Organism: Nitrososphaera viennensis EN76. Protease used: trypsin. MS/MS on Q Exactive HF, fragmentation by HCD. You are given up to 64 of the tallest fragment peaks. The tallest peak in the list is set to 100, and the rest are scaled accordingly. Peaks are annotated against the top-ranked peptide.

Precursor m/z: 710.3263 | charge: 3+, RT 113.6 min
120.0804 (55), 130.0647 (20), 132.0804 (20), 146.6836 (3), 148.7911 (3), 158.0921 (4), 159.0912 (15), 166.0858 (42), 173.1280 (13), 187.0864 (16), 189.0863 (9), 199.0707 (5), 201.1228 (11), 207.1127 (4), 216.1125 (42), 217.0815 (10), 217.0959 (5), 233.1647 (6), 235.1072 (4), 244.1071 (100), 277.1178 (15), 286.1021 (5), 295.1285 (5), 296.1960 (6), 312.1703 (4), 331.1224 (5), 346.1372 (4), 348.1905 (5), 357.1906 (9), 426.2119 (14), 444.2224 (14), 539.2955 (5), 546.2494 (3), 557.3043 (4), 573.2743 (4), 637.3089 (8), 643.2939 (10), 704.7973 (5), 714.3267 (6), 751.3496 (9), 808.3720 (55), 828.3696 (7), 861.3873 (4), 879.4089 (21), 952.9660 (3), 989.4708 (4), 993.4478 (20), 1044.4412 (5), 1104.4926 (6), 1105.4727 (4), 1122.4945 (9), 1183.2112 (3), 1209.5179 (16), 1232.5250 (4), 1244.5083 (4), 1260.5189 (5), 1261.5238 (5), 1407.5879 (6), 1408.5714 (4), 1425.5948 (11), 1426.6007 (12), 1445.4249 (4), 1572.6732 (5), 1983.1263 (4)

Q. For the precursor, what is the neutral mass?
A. From (m/z − 1.00728) × 3 we get 2127.957 Da.

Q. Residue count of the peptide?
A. Length: 18 residues.

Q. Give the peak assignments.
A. F immonium at 120.0804, W immonium at 159.0912, y_1 at 166.0858, int LS-CO at 173.1280, int SE-CO at 189.0863, int SE-H2O at 199.0707, int LS at 201.1228, int FS-CO at 207.1127, a_2 at 216.1125, int SE at 217.0815, int FS-H2O at 217.0959, int FS at 235.1072, b_2 at 244.1071, y_2-H2O at 277.1178, y_2 at 295.1285, int SEN at 331.1224, int SLF at 348.1905, b_3 at 357.1906, b_4-H2O at 426.2119, b_4 at 444.2224, b_5-H2O at 539.2955, b_5 at 557.3043, y_4 at 637.3089, y_12-NH3++ at 704.7973, y_5 at 751.3496, y_6 at 808.3720, y_7-H2O at 861.3873, y_7 at 879.4089, b_9-H2O at 989.4708, y_8 at 993.4478, y_9-H2O at 1104.4926, y_9-NH3 at 1105.4727, y_9 at 1122.4945, y_10 at 1209.5179, y_12-H2O at 1407.5879, y_12-NH3 at 1408.5714, y_12 at 1425.5948, y_12 isotope at 1426.6007, y_13 at 1572.6732

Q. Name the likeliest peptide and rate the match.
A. GWLSLFSESENAGNRWEF
ID confidence: confident

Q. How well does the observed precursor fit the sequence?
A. The theoretical value, m/z 710.3289, yields a relative error of -3.7 ppm.

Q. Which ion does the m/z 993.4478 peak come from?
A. mz=993.4478; ion=y_8; description=the last 8 residues (NAGNRWEF), charge 1+

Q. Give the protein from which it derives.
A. Ammonia monooxygenase subunit B (amoB, A0A060HVN7), residues 76 to 93.